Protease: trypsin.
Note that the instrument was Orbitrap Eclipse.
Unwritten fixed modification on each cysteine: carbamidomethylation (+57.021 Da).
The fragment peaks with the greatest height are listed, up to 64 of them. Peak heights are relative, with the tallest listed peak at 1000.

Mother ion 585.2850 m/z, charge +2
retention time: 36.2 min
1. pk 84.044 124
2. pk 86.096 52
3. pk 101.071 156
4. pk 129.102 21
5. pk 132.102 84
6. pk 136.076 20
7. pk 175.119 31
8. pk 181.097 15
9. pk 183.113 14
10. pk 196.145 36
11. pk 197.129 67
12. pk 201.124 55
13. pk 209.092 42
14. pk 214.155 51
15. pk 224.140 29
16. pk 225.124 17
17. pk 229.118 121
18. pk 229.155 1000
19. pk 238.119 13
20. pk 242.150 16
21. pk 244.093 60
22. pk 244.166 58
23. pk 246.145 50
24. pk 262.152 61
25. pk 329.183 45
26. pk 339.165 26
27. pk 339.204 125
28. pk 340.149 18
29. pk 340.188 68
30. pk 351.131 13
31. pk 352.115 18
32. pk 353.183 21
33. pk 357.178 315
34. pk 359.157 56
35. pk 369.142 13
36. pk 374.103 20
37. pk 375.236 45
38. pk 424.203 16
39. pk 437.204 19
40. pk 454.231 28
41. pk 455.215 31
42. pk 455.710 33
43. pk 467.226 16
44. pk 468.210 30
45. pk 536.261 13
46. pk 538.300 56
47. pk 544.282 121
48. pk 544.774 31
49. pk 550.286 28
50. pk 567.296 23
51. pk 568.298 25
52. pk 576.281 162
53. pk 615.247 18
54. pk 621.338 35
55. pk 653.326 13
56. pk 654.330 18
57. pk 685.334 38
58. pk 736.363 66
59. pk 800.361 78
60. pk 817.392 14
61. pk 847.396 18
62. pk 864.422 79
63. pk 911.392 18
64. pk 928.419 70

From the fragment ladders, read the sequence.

The precursor ion (m/z 585.2850, charge 2+) has a neutral mass of 1168.555 Da.

y series (read from the C-terminus; start 19.018, water plus a proton):
y1 175.119: +156.101 = R
y2 262.152: +87.033 = S
y3 375.236: +113.084 = L/I
y4 538.300: +163.064 = Y
y5 685.334: +147.034 = M(+15.99)
y6 800.361: +115.027 = D
y7 928.419: +128.058 = Q
Remainder from the last y ion to MH+: 241.14 = perhaps L/I + Q (order unknown)

So far the sequence reads <gap 241.14>QDM(ox)YLSR, with masses in place of the unread parts. L is written for L/I.

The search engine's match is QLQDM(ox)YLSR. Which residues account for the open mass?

- QL: calculated 241.143, observed 241.14
Peptide mass: 1168.555 Da (calculated).

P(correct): 99%
Ions assigned:
y1	175.119
y2	262.152
y3	375.236
y4	538.300
y5	685.334
y6	800.361
y7	928.419
b2	242.150
y5-64	621.338
y6-64	736.363
y7-64	864.422
y7-17	911.392
y7-18^2	455.710
b2-18	224.140
b2-17	225.124
b3-17	353.183
b4-18	467.226
b4-17	468.210
b5-17	615.247
a1	101.071
a2	214.155
parent-18^2	576.281
internal LQD	357.178
immonium Q-17	84.044
immonium L/I	86.096
immonium Y	136.076